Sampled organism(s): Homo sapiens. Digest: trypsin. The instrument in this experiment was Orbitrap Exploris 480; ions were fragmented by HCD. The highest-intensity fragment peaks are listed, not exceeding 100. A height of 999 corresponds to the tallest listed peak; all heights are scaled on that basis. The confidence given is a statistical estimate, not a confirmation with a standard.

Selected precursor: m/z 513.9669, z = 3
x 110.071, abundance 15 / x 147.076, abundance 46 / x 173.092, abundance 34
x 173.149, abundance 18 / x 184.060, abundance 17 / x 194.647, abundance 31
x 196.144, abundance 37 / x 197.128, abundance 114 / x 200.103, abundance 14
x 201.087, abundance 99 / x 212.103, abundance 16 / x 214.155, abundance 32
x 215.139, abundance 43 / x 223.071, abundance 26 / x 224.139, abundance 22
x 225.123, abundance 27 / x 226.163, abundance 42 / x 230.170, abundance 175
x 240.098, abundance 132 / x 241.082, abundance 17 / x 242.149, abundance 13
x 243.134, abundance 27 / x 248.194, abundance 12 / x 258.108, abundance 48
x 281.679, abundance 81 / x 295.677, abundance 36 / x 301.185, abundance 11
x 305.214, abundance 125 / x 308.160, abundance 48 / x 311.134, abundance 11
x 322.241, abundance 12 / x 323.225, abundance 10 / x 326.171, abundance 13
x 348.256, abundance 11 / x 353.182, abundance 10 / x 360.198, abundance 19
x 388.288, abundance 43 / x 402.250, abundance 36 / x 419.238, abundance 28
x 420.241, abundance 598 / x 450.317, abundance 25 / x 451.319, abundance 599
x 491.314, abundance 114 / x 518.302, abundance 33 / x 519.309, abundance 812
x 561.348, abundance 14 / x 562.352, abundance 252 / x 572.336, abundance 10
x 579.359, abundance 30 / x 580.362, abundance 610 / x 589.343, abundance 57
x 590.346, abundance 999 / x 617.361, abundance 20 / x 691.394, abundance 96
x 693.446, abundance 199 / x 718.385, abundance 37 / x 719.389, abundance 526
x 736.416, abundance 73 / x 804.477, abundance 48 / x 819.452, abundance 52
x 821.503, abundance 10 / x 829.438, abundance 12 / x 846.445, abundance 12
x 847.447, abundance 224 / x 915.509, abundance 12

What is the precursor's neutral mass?
By the relation M = (m/z − 1.00728) × 3, M is 1538.879 Da.

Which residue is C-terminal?
K, that is, lysine.

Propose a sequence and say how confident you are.
[TMTpro]-DVAEQLEK[TMTpro]
Estimated probability: 99%
Also possible: nothing close

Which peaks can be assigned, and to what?
b3 at 590.35 | b2 at 519.31 | y2 at 580.36 | y1 at 451.32 | b1 at 420.24 | b4 at 719.39 | a3 at 562.35 | b5 at 847.45 | y3 at 693.45 | EQ-H2O internal at 240.10 | whole tag at 305.21 | a2 at 491.31 | AE internal at 201.09 | a4 at 691.39 | y2-H2O^2 at 281.68 | a5 at 819.45 | EQ internal at 258.11 | y4-NH3 at 804.48 | LE-CO internal at 215.14 | y1^2 at 226.16 | y4-H2O^2 at 402.25 | AE-CO internal at 173.09 | QL-CO internal at 214.16 | LE-H2O internal at 225.12 | LE internal at 243.13 | QL internal at 242.15 | b5-H2O at 829.44 | b3-H2O at 572.34 | y4 at 821.50